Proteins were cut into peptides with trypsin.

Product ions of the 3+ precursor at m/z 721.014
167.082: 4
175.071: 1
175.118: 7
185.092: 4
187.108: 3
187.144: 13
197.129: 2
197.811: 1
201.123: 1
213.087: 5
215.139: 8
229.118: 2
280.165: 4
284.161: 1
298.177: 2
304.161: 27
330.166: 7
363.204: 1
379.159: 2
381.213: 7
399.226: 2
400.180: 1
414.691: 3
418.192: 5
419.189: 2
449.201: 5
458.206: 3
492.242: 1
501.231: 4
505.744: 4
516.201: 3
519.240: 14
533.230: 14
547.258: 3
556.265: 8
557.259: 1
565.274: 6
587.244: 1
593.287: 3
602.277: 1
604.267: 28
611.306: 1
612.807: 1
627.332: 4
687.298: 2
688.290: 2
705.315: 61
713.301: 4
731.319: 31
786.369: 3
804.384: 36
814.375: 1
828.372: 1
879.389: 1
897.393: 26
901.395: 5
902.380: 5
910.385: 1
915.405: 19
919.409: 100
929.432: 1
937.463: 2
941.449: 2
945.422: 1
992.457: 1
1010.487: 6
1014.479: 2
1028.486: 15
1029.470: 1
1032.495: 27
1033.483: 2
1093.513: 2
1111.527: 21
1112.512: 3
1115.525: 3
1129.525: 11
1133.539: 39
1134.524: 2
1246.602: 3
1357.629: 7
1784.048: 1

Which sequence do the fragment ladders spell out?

The 3+ precursor ion, m/z 721.014, has neutral mass 2160.020 Da.

y ladder as read from the C-terminus, with water plus a proton (19.018) as the base:
y1 175.118: +156.100 = R
y2 304.161: +129.043 = E
y3 419.189: +115.028 = D
y4 533.230: +114.041 = N
y5 604.267: +71.037 = A
y6 705.315: +101.048 = T
y7 804.384: +99.069 = V
y8 919.409: +115.025 = D
y9 1032.495: +113.086 = L/I
y10 1133.539: +101.044 = T
Going from the last y ion to the whole peptide (MH+): 1027.49 = residues left unassigned

Series: b; read from: N-terminus; start: a proton (1.007):
b2 175.071: +174.064 = possibly S + S
b4 418.192: +243.121 = a gap that fits D + K, or R + S (order open)
b5 519.240: +101.048 = T
b7 731.319: +212.079 = a gap that fits D + P (order open)
b8 828.372: +97.053 = P
b9 915.405: +87.033 = S
b10 1028.486: +113.081 = L/I
b11 1129.525: +101.039 = T

That gives <174.064><243.121>T<212.079>PSLTLDVTANDER; these steps do not settle the rest. Read L as L or I.

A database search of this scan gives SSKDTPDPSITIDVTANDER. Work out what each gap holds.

The gap of 174.064 is SS, calculated 174.064.
The gap of 243.121 is KD, calculated 243.122.
The gap of 212.079 is PD, calculated 212.080.
The whole peptide comes to 2160.018 Da, against 2160.020 measured.

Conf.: 99%
Fragment assignments: internal PS-H2O = 167.082, b2 = 175.071, y1 = 175.118, internal PS = 185.092, internal IT-CO = 187.144, internal IT-H2O = 197.129, internal SI = 201.123, internal PD = 213.087, internal IT = 215.139, internal ID = 229.118, internal PSI-H2O = 280.165, internal PSI = 298.177, y2 = 304.161, internal TID = 330.166, internal PSIT = 399.226, b4-H2O = 400.180, b8(2+) = 414.691, b4 = 418.192, y3 = 419.189, b9-H2O(2+) = 449.201, b9(2+) = 458.206, b5-H2O = 501.231, b10-H2O(2+) = 505.744, y4-NH3 = 516.201, b5 = 519.240, y4 = 533.230, b11-H2O(2+) = 556.265, b11(2+) = 565.274, y5-NH3 = 587.244, y5 = 604.267, internal PDPSIT = 611.306, b12-H2O(2+) = 612.807, internal PSITID = 627.332, y6-H2O = 687.298, y6-NH3 = 688.290, y6 = 705.315, b7-H2O = 713.301, b7 = 731.319, y7-H2O = 786.369, y7 = 804.384, b8 = 828.372, b9-H2O = 897.393, y8-H2O = 901.395, y8-NH3 = 902.380, b9 = 915.405, y8 = 919.409, b18(2+) = 929.432, y9-H2O = 1014.479, b10 = 1028.486, y9 = 1032.495, b11-H2O = 1111.527, b11-NH3 = 1112.512, y10-H2O = 1115.525, b11 = 1129.525, y10 = 1133.539